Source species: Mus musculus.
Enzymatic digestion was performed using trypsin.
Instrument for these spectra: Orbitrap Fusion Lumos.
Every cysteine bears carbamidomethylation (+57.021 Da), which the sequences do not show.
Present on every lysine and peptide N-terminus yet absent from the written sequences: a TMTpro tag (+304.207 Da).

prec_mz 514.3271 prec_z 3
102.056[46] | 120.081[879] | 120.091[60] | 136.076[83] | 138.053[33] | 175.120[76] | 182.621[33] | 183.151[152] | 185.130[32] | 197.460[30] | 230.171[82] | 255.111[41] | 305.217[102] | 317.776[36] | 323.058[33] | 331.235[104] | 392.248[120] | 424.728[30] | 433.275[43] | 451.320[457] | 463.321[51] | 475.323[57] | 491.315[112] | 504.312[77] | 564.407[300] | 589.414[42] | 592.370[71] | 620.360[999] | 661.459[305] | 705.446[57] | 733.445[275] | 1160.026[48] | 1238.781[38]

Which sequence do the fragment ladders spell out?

Given a precursor m/z of 514.3271 and a charge of 3+, the neutral mass equals 1539.959 Da.

Reading from the C-terminal end, the y series starts at water plus a proton (19.018):
y1 451.320: +432.302 = K(+304.21)
y2 564.407: +113.087 = L/I
y3 661.459: +97.052 = P
Interval from the last y ion to the full peptide (MH+): 879.51 = a gap, left open

b series, read from the N-terminus, beginning at a proton (1.007):
b1 392.248: +391.241 = S with the terminal +304.21
b2 491.315: +99.067 = V
b3 620.360: +129.045 = E
b4 733.445: +113.085 = L/I

b 733.445 plus y 661.459 differs from the neutral mass plus two protons by 147.07 = F

Matched to SVEIFPLK, 1539.952 Da calc. Note that the steps do not separate L from I.

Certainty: very strong, 99%
Peak identities: b(3) (620.360); F immonium (120.081); y(1) (451.320); y(3) (661.459); y(2) (564.407); b(4) (733.445); b(1) (392.248); b(2) (491.315); y(3)++ (331.235); intact tag (305.217); a(3) (592.370); a(4) (705.446); a(2) (463.321); E immonium (102.056)